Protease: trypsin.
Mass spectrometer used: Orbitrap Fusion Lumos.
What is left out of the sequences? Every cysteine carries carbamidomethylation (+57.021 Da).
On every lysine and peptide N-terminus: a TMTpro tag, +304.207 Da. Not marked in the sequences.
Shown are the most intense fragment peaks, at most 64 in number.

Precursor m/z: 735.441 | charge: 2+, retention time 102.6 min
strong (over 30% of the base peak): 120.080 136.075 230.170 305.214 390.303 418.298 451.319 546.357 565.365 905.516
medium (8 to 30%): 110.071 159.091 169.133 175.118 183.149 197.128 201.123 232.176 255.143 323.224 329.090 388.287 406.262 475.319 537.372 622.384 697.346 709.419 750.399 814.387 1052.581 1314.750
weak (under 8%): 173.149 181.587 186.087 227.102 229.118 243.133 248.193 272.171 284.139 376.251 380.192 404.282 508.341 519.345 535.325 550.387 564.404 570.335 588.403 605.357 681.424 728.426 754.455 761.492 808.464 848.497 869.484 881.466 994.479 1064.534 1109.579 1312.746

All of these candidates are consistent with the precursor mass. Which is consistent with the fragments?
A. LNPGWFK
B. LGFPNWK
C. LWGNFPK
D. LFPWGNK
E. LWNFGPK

Option D. Matched b and y ions: 3 for A, 6 for B, 3 for C, 8 for D and 3 for E.

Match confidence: secure
Ions assigned: b1 418.30; cleaved tag 305.21; y1 451.32; b2 565.37; b5 905.52; Imm-F 120.08; a1 390.30; y3 622.38; Imm-W 159.09; y6 1052.58; a2 537.37; internal PW 284.14; y3-17 605.36; y4 808.46; b4 848.50